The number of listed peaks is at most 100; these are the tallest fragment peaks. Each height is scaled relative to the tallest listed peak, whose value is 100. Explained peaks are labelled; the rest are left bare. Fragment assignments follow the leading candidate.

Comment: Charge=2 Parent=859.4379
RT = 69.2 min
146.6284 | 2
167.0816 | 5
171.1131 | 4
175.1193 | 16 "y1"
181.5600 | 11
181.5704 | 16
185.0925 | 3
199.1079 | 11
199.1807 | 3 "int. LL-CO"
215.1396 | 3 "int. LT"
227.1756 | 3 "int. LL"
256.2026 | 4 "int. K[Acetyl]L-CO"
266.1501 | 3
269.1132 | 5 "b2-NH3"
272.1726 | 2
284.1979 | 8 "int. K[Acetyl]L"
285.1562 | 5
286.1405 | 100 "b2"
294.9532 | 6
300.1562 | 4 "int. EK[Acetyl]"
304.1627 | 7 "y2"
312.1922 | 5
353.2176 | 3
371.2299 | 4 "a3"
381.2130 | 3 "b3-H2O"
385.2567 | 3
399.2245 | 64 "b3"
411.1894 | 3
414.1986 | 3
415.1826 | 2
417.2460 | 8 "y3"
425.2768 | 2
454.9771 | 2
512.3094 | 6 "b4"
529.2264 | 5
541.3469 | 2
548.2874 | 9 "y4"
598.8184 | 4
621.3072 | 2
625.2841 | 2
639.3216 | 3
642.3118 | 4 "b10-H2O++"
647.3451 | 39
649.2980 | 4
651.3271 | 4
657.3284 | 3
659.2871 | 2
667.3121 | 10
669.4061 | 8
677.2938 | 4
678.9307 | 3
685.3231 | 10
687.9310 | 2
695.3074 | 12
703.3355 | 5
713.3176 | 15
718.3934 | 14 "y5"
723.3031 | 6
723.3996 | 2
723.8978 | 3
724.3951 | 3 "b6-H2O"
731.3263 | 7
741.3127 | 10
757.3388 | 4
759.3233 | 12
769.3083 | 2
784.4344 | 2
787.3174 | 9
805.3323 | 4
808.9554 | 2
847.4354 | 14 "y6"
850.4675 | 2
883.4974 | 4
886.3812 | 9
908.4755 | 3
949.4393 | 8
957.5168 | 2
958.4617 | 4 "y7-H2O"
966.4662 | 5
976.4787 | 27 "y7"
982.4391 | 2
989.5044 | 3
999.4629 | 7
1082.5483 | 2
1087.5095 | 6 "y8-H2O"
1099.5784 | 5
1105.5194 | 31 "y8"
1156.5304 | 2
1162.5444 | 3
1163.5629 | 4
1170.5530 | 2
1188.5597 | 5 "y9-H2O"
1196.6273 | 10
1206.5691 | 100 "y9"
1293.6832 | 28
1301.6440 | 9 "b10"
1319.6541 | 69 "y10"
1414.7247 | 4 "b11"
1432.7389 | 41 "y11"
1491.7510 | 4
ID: DK[Acetyl]LLTEEEK[Acetyl]MLER
Assignment confidence: 0.90
Other candidates: -
Precursor error: +0.5 ppm
Matched intensity: 59%
Cleavages seen: 11 of 12
Protein match: Nucleolar complex protein 14 (NOP14, Q99207)
Location: 121-133
Taxon: Saccharomyces cerevisiae

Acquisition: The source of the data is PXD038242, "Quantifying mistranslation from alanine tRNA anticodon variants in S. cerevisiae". The sample under study is from Saccharomyces cerevisiae. The sample: material: cells; medium: medium lacking leucine and uracil. The proteins underwent trypsin digestion. Tandem mass spectra were obtained on Orbitrap Eclipse by means of HCD fragmentation.